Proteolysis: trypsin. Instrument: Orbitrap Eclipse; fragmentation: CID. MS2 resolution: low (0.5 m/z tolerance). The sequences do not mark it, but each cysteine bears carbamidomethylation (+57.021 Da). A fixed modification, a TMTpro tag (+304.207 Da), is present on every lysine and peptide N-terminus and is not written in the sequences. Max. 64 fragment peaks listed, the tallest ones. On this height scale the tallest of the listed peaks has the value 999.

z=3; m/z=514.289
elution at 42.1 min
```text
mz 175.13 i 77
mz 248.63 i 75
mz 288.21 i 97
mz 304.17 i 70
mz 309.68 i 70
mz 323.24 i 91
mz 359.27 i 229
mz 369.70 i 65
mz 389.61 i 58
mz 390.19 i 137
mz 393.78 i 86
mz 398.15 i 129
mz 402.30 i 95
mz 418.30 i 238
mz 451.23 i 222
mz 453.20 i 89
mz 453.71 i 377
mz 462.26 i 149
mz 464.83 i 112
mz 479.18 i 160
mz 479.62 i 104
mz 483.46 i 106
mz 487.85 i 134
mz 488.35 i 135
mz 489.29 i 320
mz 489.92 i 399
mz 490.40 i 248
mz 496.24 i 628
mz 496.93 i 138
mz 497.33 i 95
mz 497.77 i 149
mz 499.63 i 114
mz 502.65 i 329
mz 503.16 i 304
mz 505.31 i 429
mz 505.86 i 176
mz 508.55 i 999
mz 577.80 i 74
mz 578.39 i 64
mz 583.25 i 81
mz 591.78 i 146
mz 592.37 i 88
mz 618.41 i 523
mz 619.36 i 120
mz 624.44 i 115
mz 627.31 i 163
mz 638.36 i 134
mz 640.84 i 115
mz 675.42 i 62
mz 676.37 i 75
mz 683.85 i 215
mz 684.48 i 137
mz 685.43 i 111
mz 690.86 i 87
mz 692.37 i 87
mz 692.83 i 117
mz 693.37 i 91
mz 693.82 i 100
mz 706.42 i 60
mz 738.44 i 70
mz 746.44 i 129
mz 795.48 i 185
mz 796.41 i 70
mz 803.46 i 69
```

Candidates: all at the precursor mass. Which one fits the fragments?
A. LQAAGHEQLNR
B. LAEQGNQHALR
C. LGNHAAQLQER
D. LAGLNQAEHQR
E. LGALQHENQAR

Pick B, LAEQGNQHALR. The b and y ions that match come to 9 for A, 19 for B, 5 for C, 6 for D and 5 for E.

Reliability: 0.99
Matched peaks: 175.13 y1, 288.21 y2, 359.27 y3, 496.24 y4, 248.63 y4^2, 624.44 y5, 738.44 y6, 369.70 y6^2, 795.48 y7, 398.15 y7^2, 462.26 y8^2, 418.30 b1, 489.29 b2, 618.41 b3, 309.68 b3^2, 746.44 b4, 803.46 b5, 402.30 b5^2, 591.78 b8^2, 627.31 b9^2, 683.85 b10^2, 508.55 p-H2O^3, 619.36 b3 isotope, 796.41 y7 isotope